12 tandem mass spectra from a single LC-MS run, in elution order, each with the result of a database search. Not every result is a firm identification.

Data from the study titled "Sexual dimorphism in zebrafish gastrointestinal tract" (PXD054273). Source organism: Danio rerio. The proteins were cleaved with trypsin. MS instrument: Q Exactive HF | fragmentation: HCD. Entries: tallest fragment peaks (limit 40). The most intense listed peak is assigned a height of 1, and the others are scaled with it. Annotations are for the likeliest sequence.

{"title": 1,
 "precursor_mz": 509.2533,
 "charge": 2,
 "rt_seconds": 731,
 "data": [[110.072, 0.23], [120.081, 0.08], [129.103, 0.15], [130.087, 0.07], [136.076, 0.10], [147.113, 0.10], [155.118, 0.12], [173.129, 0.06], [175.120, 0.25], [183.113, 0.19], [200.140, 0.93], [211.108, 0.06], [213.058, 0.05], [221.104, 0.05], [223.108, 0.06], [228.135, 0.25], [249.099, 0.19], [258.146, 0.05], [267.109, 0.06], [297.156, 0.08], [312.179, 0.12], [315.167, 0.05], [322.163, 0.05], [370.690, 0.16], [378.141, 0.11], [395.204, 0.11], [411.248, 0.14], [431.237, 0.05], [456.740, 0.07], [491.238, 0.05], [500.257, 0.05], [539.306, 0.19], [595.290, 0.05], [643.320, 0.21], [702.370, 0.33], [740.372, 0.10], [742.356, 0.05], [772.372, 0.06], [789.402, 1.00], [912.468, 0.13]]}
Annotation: y1 = 147.113, b2 = 267.109, b5 = 595.290, b6 = 742.356, y1-H2O = 129.103, y1-NH3 = 130.087, y2-H2O = 258.146, b2-H2O = 249.099, prec-H2O 2+ = 500.257, immonium H = 110.072, immonium F = 120.081
Hits:
* HENTLFEK | moderate

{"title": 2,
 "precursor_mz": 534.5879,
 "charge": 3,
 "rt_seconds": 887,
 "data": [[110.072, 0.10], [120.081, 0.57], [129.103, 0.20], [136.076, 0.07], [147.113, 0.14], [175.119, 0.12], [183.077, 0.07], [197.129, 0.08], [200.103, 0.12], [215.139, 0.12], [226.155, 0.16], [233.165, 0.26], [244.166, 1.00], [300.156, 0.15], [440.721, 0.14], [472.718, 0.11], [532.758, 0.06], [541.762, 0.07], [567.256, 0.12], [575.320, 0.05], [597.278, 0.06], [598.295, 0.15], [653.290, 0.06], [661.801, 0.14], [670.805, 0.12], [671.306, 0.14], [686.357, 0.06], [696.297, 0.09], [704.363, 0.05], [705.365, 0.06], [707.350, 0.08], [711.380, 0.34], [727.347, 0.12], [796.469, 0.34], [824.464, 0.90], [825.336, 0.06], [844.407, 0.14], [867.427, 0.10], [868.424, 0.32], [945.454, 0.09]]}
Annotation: y1 = 175.119, y5 = 707.350, y6 = 844.407, y7 = 945.454, y8 2+ = 541.762, y10 2+ = 670.805, y11 2+ = 727.347, y8-H2O 2+ = 532.758, y9-H2O 2+ = 597.278, y10-H2O 2+ = 661.801, b9-H2O 2+ = 567.256, a2 = 233.165, immonium H = 110.072, immonium F = 120.081, y10 2+ iso1 = 671.306
Hits:
* FLEEHTHEQQFR at M+1 | very high
Monoisotopic mass: 1599.7430 Da; Protein: Serpin B6 (serpinb1l3, Q7T309); Position in protein: 176-187; Order not shown by the fragments: E8-F11

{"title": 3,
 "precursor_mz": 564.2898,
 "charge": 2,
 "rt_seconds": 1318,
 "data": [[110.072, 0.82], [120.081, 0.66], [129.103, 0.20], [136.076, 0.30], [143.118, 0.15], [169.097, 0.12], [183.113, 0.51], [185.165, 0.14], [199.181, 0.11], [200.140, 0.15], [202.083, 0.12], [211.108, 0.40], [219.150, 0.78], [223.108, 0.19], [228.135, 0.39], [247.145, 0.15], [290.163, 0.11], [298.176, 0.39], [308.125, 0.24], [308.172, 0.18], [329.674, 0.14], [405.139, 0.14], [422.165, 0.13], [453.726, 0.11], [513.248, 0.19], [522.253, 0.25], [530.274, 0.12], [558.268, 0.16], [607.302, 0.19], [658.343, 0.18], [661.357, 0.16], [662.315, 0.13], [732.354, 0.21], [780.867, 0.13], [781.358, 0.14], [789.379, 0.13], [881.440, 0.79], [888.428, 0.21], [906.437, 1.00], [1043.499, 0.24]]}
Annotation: y6 = 661.357, y8 = 881.440, b2 = 247.145, y1-H2O = 129.103, a2 = 219.150, immonium F = 120.081, immonium Y = 136.076
Hits:
* FVGYTEQGVK | low

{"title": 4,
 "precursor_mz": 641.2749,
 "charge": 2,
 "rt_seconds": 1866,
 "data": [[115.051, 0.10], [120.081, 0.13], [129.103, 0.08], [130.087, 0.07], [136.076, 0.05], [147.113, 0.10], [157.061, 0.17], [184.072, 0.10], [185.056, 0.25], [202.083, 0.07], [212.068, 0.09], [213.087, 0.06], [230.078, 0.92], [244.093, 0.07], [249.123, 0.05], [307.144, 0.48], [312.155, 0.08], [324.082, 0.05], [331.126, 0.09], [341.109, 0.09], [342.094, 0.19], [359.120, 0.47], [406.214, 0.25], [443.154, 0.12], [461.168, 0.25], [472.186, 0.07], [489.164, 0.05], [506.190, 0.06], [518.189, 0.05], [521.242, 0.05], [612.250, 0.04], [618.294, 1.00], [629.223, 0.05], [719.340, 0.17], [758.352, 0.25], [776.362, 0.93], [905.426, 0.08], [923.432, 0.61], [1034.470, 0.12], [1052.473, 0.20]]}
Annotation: y1 = 147.113, y2 = 307.144, y3 = 406.214, y4 = 521.242, y5 = 618.294, y6 = 719.340, y7 = 776.362, y8 = 923.432, y9 = 1052.473, b2 = 230.078, b3 = 359.120, b4 = 506.190, y1-H2O = 129.103, y1-NH3 = 130.087, y7-H2O = 758.352, y8-H2O = 905.426, y9-H2O = 1034.470, b2-H2O = 212.068, b3-H2O = 341.109, b3-NH3 = 342.094, b4-NH3 = 489.164, a2 = 202.083, a3 = 331.126, PD internal = 213.087, PDV internal = 312.155, PDVC[Carbamidomethyl] internal = 472.186, immonium F = 120.081
Hits:
* NN[Deamidated]EFGTPDVC[Carbamidomethyl]K | moderate
* N[Deamidated]NEFGTPDVC[Carbamidomethyl]K | very low
Positional isomers that this scan does not fully resolve.
Protein: Lysosome-associated membrane glycoprotein 1 (cd68, A0ACD6B5I3); Position in protein: 294-304

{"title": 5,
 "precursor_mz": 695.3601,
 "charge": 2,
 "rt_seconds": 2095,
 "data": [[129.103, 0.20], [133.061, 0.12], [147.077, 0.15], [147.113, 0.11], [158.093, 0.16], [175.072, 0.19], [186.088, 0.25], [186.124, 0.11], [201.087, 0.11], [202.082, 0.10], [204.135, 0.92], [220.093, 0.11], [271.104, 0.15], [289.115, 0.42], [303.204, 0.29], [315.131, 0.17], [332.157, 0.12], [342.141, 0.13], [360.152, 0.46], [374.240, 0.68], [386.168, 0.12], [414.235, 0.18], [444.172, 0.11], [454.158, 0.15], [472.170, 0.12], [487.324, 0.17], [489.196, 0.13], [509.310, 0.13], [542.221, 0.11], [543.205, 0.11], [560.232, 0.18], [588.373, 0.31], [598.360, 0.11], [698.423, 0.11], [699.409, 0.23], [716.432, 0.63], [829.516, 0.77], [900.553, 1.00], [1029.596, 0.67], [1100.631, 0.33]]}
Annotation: no ion series assigned
Hits: unknown

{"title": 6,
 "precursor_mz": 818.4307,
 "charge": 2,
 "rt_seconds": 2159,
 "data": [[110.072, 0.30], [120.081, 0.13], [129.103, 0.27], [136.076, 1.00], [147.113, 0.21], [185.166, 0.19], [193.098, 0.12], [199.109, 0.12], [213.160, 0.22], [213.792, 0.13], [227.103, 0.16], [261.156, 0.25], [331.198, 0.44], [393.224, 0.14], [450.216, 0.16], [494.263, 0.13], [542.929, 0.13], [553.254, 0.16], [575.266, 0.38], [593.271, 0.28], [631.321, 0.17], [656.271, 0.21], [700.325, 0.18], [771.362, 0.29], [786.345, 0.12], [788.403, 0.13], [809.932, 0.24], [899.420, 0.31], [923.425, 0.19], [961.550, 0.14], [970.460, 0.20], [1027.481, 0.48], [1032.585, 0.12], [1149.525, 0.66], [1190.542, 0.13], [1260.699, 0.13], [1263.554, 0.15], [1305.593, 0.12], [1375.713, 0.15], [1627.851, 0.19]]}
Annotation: y1 = 147.113, y2 = 261.156, y7 = 788.403, b8 = 961.550, b9 = 1032.585, b11 = 1260.699, b12 = 1375.713, y1-H2O = 129.103, prec-NH3 2+ = 809.932, immonium H = 110.072
Hits:
* [Carbamyl]-RHPMGLIIALDDNK | very low

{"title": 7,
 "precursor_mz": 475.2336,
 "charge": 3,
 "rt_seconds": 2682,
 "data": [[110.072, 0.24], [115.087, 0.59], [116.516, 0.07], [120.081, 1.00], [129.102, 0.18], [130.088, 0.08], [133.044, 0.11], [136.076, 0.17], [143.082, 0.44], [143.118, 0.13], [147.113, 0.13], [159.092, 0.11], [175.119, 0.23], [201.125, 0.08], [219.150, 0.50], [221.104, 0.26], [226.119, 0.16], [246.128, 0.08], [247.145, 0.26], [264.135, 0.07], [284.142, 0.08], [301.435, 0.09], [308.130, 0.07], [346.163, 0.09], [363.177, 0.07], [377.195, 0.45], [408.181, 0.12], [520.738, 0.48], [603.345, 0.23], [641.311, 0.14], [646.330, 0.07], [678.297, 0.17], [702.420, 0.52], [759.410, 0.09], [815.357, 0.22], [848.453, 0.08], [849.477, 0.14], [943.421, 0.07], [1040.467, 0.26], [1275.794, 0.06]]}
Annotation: y1 = 175.119, y2 = 377.195, y4 = 678.297, y5 = 815.357, y5 2+ = 408.181, y6 = 943.421, y7 = 1040.467, y7 2+ = 520.738, y10 2+ = 641.311, b2 = 143.082, a2 = 115.087, PQ internal = 226.119, PQH internal = 363.177, immonium H = 110.072, immonium W = 159.092
Hits:
* AAAGLPQHWDW[Oxidation]R | moderate

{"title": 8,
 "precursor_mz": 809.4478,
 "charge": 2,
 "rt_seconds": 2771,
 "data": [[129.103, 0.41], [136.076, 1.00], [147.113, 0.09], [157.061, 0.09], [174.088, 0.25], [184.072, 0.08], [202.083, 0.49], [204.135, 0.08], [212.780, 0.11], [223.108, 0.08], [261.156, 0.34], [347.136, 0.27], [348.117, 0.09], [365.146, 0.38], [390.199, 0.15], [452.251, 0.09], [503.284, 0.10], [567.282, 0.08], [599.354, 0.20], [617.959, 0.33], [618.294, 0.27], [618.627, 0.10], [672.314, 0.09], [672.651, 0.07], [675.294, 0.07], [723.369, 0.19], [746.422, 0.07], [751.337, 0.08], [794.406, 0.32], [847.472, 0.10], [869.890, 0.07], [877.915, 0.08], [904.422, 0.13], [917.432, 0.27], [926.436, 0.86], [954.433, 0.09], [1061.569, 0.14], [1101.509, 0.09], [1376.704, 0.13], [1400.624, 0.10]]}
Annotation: y1 = 147.113, y5 = 599.354, y6 = 746.422, y7 = 847.472, y9 = 1061.569, y12 = 1376.704, y1-H2O = 129.103
Hits:
* IKDTVDVTFPQNIK | high
Monoisotopic mass: 1616.8774 Da; Protein: Fibrinogen beta chain (fgb, Q6NYE1); Position in protein: 178-191; Order not shown by the fragments: I1-K2, D3-V5, D6-V7, P10-I13

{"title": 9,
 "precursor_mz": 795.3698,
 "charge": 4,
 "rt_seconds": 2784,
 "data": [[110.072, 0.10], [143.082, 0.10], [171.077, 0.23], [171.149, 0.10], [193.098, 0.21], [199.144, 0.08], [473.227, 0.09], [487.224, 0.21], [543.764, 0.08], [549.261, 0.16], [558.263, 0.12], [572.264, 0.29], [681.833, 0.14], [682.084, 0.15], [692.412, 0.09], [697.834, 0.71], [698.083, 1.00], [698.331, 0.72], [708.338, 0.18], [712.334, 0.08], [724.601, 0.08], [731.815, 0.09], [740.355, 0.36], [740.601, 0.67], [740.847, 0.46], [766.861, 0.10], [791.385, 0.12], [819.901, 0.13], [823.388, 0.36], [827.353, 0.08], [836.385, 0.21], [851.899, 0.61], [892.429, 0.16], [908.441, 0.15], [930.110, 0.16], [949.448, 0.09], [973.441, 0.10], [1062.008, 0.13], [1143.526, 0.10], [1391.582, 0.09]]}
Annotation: y6 = 692.412, y12 2+ = 681.833, y14 2+ = 766.861, y15 2+ = 823.388, y15 3+ = 549.261, y16 2+ = 851.899, y17 2+ = 908.441, y20 2+ = 1062.008, y20 3+ = 708.338, y26 3+ = 892.429, y27 3+ = 930.110, y29 4+ = 740.355, y15-CH4SO 2+ = 791.385, y16-CH4SO 2+ = 819.901, a2 = 193.098, immonium H = 110.072, y29 4+ iso1 = 740.601, y29 4+ iso2 = 740.847
Hits:
* GYP[Oxidation]GP[Oxidation]P[Oxidation]GPDGIP[Oxidation]GHIGP[Oxidation]P[Oxidation]GPSSM[Oxidation]DHGFLVTR | very low
* GYP[Oxidation]GPP[Oxidation]GP[Oxidation]DGIP[Oxidation]GHIGP[Oxidation]P[Oxidation]GPSSM[Oxidation]DHGFLVTR | very low
Positional isomers that this scan does not fully resolve.

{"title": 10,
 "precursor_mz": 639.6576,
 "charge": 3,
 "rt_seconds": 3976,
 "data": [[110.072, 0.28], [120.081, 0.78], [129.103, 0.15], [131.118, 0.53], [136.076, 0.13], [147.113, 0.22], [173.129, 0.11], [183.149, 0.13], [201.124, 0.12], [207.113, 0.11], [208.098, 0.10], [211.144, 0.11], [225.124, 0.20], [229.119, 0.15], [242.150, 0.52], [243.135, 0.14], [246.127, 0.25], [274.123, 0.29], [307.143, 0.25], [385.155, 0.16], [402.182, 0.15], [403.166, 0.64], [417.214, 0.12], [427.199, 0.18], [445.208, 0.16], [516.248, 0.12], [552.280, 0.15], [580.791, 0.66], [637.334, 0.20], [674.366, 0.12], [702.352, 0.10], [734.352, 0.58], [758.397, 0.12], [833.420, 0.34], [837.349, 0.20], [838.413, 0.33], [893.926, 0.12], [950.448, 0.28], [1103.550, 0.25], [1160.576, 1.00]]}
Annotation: y1 = 147.113, y2 = 307.143, y6 = 837.349, y9 = 1160.576, y9 2+ = 580.791, y10 2+ = 637.334, y12 2+ = 758.397, y13 2+ = 838.413, b2 = 242.150, b3 = 402.182, y1-H2O = 129.103, y14-NH3 2+ = 893.926, b2-NH3 = 225.124, b3-NH3 = 385.155, LS-CO internal = 173.129, IP-CO internal = 183.149, LS internal = 201.124, IP internal = 211.144, LE internal = 243.135, C[Carbamidomethyl]L-CO internal = 246.127, C[Carbamidomethyl]L internal = 274.123, C[Carbamidomethyl]LE internal = 403.166, C[Carbamidomethyl]LEI internal = 516.248
Hits:
* LQC[Carbamidomethyl]LEIPILSDRD[Carbamidomethyl]C[Carbamidomethyl]K | very low
* LQC[Carbamidomethyl]LEIPILSD[Carbamidomethyl]RDC[Carbamidomethyl]K | very low
Positional isomers that this scan does not fully resolve.

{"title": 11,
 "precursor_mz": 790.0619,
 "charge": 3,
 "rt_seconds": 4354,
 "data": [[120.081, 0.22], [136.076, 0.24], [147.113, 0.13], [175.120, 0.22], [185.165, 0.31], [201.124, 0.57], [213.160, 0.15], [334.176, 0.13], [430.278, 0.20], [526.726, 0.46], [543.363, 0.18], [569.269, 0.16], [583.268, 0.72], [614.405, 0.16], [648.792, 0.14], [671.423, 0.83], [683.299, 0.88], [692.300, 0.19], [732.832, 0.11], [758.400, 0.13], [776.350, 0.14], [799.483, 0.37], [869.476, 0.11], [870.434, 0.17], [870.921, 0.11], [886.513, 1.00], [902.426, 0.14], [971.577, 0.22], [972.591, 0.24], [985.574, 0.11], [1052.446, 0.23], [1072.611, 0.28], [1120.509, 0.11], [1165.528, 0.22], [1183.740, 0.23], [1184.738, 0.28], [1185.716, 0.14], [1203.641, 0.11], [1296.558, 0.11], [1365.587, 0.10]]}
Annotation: y1 = 175.120, y4 = 430.278, y5 = 543.363, y6 = 614.405, y7 = 671.423, y8 = 799.483, y9 = 886.513, y10 = 985.574, y11 = 1072.611, y12 = 1203.641, b9 = 1052.446, b9 2+ = 526.726, b10 = 1165.528, b10 2+ = 583.268, b11 = 1296.558, b11 2+ = 648.792, b12 2+ = 692.300, y9-NH3 = 869.476, y15-NH3 2+ = 758.400, b12-H2O = 1365.587, b12-H2O 2+ = 683.299, b13-H2O 2+ = 732.832, b14-H2O 2+ = 776.350, immonium Y = 136.076
Hits:
* [Formyl]-YDLAAHHSELMSVSQGAIAALR | low
* YDLAAHHS[Formyl]ELMSVSQGAIAALR | very low
Positional isomers that this scan does not fully resolve.

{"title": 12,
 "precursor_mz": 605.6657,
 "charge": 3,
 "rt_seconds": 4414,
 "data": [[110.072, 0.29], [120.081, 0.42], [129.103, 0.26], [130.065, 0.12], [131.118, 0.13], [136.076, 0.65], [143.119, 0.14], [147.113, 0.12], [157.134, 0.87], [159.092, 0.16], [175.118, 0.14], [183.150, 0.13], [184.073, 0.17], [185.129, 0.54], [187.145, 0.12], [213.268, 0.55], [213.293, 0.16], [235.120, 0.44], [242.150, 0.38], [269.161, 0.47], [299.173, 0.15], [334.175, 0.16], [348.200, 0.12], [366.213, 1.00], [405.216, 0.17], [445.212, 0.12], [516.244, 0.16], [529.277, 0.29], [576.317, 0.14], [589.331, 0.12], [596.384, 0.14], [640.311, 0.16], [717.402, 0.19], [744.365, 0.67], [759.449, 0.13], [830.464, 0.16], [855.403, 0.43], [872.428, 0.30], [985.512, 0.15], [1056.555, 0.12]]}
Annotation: y2 = 269.161, y3 = 366.213, y4 = 529.277, y6 = 744.365, y7 = 872.428, y8 = 985.512, y9 = 1056.555, b2 = 185.129, b6 = 596.384, b7 = 759.449, b8 = 830.464, y5-NH3 = 640.311, y7-NH3 = 855.403, a2 = 157.134, PH internal = 235.120, LQ internal = 242.150, LQG internal = 299.173, GLY internal = 334.175, GLYA internal = 405.216, immonium H = 110.072, immonium Y = 136.076
Hits:
* ALLQGLYALQSQYPHL | very high
Monoisotopic mass: 1813.9727 Da; Protein: 4-aminobutyrate aminotransferase, mitochondrial isoform X1 (abat, A0AC58IH31); Position in protein: 414-429; Order not shown by the fragments: A1-L2, L3-L6, S11-Q12, H15-L16